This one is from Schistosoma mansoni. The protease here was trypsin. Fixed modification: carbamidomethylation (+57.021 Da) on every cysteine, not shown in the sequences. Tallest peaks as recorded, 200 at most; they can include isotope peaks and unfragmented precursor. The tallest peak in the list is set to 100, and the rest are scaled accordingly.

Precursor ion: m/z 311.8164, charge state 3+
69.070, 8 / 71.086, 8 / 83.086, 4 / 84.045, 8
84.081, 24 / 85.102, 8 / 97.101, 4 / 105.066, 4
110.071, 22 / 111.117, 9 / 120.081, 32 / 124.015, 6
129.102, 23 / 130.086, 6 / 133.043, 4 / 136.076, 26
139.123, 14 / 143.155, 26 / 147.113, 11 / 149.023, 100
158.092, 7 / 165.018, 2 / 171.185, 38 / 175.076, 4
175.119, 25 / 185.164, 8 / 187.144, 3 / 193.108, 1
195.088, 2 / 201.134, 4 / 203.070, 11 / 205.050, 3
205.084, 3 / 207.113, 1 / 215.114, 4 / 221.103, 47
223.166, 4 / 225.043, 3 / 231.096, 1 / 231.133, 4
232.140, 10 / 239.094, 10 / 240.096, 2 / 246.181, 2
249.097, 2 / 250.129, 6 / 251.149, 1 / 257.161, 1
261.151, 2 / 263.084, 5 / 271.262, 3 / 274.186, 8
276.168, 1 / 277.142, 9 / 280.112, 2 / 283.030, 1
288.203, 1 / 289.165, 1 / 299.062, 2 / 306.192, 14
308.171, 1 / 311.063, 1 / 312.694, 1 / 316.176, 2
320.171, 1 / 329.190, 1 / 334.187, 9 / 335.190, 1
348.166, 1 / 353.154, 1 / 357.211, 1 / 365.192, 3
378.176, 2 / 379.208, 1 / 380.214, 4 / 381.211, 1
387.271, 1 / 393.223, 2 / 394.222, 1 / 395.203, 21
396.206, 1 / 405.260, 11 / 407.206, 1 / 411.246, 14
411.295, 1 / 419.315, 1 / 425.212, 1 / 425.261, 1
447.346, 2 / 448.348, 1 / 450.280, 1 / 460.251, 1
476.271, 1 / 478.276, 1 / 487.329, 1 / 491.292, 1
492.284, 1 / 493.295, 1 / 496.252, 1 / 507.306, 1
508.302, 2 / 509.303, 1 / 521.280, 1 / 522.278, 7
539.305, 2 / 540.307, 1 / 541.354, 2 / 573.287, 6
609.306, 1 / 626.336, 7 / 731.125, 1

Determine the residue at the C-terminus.
R, arginine.

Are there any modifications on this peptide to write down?
No, there is none to report.

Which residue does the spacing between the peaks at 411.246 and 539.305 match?
Gap of 128.059 observed, consistent with residue mass 128.059 for glutamine (Q).

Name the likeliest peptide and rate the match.
CFSQHVR (0.99)

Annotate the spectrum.
imm(F) = 120.081 | y1 = 175.119 | imm(H) = 110.071 | y3 = 411.246 | imm(Q-NH3) = 84.045 | y2 = 274.186 | y5 = 626.336 | y1-NH3 = 158.092 | y4-NH3 = 522.278 | a1 = 133.043 | a2 = 280.112 | y4 = 539.305 | y2-NH3 = 257.161 | y5-NH3 = 609.306 | y4 M+1 = 540.307

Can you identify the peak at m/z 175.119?
m/z 175.119 = y1; the last residue (R), charge 1+.

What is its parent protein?
Large ribosomal subunit protein eL6 (G4VTG3), residues 79 to 85.